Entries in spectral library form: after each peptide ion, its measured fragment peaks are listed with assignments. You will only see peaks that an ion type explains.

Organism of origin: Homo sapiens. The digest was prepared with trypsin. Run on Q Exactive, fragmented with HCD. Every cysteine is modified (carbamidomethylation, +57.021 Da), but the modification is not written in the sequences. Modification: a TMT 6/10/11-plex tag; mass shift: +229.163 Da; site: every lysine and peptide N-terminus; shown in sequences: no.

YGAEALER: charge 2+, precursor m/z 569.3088
peak_mz: 102.055; height: 7; ann: immonium E
peak_mz: 112.087; height: 7; ann: immonium R-NH3
peak_mz: 136.076; height: 9; ann: immonium Y
peak_mz: 158.092; height: 17; ann: y1-NH3
peak_mz: 175.119; height: 100; ann: y1
peak_mz: 230.170; height: 77; ann: cleaved tag
peak_mz: 287.135; height: 13; ann: y2-NH3
peak_mz: 304.162; height: 7; ann: y2
peak_mz: 329.146; height: 7; ann: internal GAEA
peak_mz: 365.239; height: 11; ann: a1
peak_mz: 393.234; height: 13; ann: b1
peak_mz: 400.219; height: 8; ann: y3-NH3
peak_mz: 450.256; height: 10; ann: b2
peak_mz: 488.283; height: 35; ann: y4
peak_mz: 493.299; height: 5; ann: a3
peak_mz: 521.293; height: 21; ann: b3
peak_mz: 622.341; height: 12; ann: a4
peak_mz: 650.336; height: 71; ann: b4
peak_mz: 688.362; height: 6; ann: y6
peak_mz: 693.378; height: 16; ann: a5
peak_mz: 721.373; height: 83; ann: b5
peak_mz: 745.385; height: 32; ann: y7
peak_mz: 806.462; height: 10; ann: a6
peak_mz: 834.457; height: 33; ann: b6
peak_mz: 935.505; height: 7; ann: a7
peak_mz: 963.500; height: 14; ann: b7
Assignment confidence: 99%